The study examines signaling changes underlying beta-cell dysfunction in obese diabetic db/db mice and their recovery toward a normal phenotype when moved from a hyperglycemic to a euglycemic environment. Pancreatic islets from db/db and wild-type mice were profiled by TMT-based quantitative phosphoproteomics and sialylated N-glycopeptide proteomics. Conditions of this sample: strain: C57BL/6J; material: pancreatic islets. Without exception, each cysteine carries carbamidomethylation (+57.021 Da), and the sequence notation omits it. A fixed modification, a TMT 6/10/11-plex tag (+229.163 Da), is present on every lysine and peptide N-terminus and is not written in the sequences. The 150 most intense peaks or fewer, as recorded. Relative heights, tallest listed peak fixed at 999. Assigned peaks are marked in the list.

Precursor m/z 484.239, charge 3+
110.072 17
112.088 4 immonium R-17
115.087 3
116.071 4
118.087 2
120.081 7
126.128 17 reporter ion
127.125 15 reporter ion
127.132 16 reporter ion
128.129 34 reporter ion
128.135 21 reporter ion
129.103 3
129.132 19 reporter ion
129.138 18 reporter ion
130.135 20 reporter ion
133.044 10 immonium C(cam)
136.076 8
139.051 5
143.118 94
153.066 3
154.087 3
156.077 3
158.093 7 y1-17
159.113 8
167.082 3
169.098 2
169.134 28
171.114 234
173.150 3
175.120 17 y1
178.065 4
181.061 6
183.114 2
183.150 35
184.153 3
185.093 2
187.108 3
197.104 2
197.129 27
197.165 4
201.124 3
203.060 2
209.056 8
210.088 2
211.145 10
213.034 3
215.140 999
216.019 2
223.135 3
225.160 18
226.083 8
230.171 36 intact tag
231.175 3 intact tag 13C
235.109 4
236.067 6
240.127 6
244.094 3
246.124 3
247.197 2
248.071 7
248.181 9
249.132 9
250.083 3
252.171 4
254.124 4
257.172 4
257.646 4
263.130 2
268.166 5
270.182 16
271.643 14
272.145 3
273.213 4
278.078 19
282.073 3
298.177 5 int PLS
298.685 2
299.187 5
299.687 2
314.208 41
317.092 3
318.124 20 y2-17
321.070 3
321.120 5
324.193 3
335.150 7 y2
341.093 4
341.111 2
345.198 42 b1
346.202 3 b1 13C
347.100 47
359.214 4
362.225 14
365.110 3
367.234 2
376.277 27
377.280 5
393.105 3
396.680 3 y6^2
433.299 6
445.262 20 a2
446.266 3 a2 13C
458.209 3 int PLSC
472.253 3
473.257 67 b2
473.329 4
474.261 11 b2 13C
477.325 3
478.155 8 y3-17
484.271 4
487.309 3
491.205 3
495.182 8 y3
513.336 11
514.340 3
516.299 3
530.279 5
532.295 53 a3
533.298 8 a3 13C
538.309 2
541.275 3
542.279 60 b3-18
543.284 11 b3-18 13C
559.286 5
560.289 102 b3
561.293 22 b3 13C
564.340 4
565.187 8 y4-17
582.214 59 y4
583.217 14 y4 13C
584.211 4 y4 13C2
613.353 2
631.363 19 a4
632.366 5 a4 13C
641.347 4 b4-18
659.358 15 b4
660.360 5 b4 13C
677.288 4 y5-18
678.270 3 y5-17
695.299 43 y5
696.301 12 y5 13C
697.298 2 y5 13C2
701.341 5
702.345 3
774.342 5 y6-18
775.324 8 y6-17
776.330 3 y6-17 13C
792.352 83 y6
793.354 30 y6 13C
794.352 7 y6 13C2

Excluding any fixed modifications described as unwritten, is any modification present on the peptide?
Yes: deamidation on N1.

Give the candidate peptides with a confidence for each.
N[+0.9840]QSVPLSCCR
Probability: 95%

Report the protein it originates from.
Tetraspanin-3 (Tspan3, Q9QY33), residues 167 to 176.

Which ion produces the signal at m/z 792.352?
The peak at m/z 792.352 is y6: the last 6 residues (PLSCCR), charge 1+.

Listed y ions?
y1, y2, y3, y4, y5 and y6.